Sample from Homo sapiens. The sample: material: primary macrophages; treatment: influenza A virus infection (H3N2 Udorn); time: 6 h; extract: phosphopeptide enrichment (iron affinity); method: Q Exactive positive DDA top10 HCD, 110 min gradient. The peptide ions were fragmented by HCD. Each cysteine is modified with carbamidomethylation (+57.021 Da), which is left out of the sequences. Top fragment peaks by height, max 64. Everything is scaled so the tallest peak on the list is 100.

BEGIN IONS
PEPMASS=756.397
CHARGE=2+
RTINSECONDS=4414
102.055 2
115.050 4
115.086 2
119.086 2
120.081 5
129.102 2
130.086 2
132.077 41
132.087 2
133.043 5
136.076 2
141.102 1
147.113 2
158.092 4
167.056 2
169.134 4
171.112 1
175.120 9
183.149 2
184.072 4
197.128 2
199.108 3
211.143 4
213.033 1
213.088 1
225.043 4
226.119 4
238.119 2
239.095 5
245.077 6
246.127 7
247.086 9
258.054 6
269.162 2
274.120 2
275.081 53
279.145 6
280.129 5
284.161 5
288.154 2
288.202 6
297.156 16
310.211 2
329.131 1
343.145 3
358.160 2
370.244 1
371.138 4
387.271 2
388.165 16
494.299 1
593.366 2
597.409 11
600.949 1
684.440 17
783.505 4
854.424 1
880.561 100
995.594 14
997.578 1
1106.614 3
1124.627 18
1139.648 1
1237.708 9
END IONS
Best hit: NCIEDPVSPIVLR, probability 99%
Modified residues: only the fixed ones
Elemental formula: C65H110N18O21S
Explained intensity: 72%
Cleavages seen: 10 of 12
Protein: Integrin alpha-M (ITGAM, P11215)
Location: 720-732
Order not fixed by the main ion series: N1-C2, P9-I10
Annotated peaks: 880.561 (y8), 275.081 (b2), 1124.627 (y10), 684.440 (y6), 388.165 (b3), 995.594 (y9), 597.409 (y5), 175.120 (y1), 247.086 (a2), 1237.708 (y11), 246.127 (int(CI-28)), 258.054 (b2-17), 245.077 (int(ED)), 288.202 (y2), 133.043 (imm(C(cam))), 284.161 (int(PVS)), 158.092 (y1-17), 371.138 (b3-17), 169.134 (int(PV-28)), 783.505 (y7), 211.143 (int(PI)), 1106.614 (y10-18), 310.211 (int(PIV)), 387.271 (y3), 274.120 (int(CI)), 358.160 (int(IED)), 183.149 (int(PI-28)), 197.128 (int(PV)), 593.366 (int(PVSPIV)), 102.055 (imm(E)), 370.244 (y3-17), 494.299 (int(PVSPI)), 213.088 (int(DP))